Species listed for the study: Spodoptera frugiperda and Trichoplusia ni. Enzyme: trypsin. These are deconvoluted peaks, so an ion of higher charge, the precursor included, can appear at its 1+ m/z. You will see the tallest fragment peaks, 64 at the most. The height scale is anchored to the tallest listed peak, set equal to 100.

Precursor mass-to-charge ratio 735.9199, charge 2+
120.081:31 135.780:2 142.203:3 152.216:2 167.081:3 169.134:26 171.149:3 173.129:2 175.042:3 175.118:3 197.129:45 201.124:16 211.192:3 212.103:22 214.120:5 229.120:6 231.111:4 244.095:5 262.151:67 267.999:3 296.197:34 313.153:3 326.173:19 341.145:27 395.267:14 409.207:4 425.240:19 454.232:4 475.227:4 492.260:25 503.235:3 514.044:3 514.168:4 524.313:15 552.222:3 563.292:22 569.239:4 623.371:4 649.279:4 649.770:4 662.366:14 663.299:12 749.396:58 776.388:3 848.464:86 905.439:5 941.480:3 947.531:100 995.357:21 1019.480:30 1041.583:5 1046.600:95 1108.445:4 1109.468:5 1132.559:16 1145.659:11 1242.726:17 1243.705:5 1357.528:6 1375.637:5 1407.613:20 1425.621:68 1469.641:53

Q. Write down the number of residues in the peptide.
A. Residues: 14.

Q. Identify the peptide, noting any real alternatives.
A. DLPVVVVSVAGPYR (confidence 99%)

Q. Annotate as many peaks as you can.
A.
169.13 int. PV-CO
175.12 y_1
197.13 int. PV
201.12 a_2
229.12 b_2
296.20 int. PVV
326.17 b_3
395.27 int. PVVV
425.24 b_4
475.23 y_4-NH3
492.26 y_4
524.31 b_5
563.29 y_5
623.37 b_6
662.37 y_6
749.40 y_7
848.46 y_8
947.53 y_9
1046.60 y_10
1145.66 y_11
1242.73 y_12